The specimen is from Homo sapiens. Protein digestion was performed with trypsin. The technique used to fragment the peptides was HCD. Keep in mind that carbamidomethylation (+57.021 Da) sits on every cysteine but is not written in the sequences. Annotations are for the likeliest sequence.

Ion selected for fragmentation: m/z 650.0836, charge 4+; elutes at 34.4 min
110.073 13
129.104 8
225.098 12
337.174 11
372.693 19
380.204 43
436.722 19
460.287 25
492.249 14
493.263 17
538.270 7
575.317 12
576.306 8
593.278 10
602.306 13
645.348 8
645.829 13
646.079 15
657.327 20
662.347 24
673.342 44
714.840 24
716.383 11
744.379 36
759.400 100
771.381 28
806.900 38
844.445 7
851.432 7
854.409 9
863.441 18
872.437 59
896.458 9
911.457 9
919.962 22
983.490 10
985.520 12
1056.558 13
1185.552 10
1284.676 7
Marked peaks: 460.29: y4, 575.32: y5, 662.35: y6, 759.40: y7, 380.20: y7²⁺, 896.46: y8, 983.49: y9, 492.25: y9²⁺, 1185.55: y11, 593.28: y11²⁺, 657.33: y12²⁺, 714.84: y13²⁺, 771.38: y14²⁺, 806.90: y15²⁺, 538.27: y15³⁺, 863.44: y16²⁺, 602.31: b6, 673.34: b7, 337.17: b7²⁺, 744.38: b8, 372.69: b8²⁺, 872.44: b9, 436.72: b9²⁺, 985.52: b10, 493.26: b10²⁺, 1056.56: b11, 1284.68: b13, 851.43: b17²⁺, 919.96: b18²⁺, 645.35: a7, 716.38: a8, 844.45: a9, 645.83: precursor-NH3⁴⁺, 225.10: internal SH, 110.07: immonium H, 646.08: precursor-NH3⁴⁺+i
Assignment: RPYAGGAAQLALDKSDSHPSDALTR, 0.99
Chemical formula: C110H177N35O38; Calculated mass: 2596.2994 Da; Mass error: +2.3 ppm; Explained intensity: 96%; Protein match: Very long-chain specific acyl-CoA dehydrogenase, mitochondrial (ACADVL, P49748); Organism: Homo sapiens; Order not shown by the fragments: R1-G6, S15-D16, A22-R25